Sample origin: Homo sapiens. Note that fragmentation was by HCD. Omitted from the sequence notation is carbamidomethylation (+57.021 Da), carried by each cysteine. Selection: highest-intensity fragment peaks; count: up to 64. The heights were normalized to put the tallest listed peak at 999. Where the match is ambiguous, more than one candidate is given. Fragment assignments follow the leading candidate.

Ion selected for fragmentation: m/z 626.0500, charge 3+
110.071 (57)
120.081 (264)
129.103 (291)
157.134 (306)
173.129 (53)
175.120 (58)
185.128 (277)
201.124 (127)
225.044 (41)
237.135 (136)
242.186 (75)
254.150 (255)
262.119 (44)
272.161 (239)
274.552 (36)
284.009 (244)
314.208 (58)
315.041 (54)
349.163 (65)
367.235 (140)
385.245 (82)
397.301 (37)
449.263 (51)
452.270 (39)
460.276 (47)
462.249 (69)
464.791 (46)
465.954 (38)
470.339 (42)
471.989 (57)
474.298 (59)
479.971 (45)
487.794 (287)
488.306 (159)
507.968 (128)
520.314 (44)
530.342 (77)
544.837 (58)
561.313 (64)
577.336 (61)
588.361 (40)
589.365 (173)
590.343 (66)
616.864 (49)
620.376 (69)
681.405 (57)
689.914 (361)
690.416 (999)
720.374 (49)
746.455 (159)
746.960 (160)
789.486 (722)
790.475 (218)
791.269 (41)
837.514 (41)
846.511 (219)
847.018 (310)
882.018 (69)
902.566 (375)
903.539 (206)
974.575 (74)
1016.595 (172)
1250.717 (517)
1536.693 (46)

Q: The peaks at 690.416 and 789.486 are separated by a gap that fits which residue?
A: The spacing of 99.070 matches valine (V), whose residue mass is 99.068.

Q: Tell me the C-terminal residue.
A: It is arginine (R).

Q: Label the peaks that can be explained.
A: 175.120 [y1], 589.365 [y5], 690.416 [y6], 789.486 [y7], 902.566 [y8], 520.314 [y9(2+)], 577.336 [y11(2+)], 1250.717 [y12], 689.914 [y13(2+)], 746.455 [y14(2+)], 846.511 [y16(2+)], 882.018 [y17(2+)], 185.128 [b2], 272.161 [b3], 385.245 [b4], 837.514 [b9], 974.575 [b10], 487.794 [b10(2+)], 616.864 [y12-18(2+)], 681.405 [y13-17(2+)], 254.150 [b3-18], 367.235 [b4-18], 157.134 [a2], 620.376 [p-17(3+)], 173.129 [internal SL-28], 201.124 [internal SL], 242.186 [internal LK], 314.208 [internal SLL], 349.163 [internal PGGH], 462.249 [internal PGGHL], 561.313 [internal PGGHLV], 110.071 [Imm-H], 746.960 [y14(2+)+i], 847.018 [y16(2+)+i]

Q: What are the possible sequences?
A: LASLLKPGGHLVTTVTLR (confidence 99%)

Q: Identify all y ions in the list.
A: y1, y5, y6, y7, y8, y9, y11, y12, y13, y14, y16 and y17.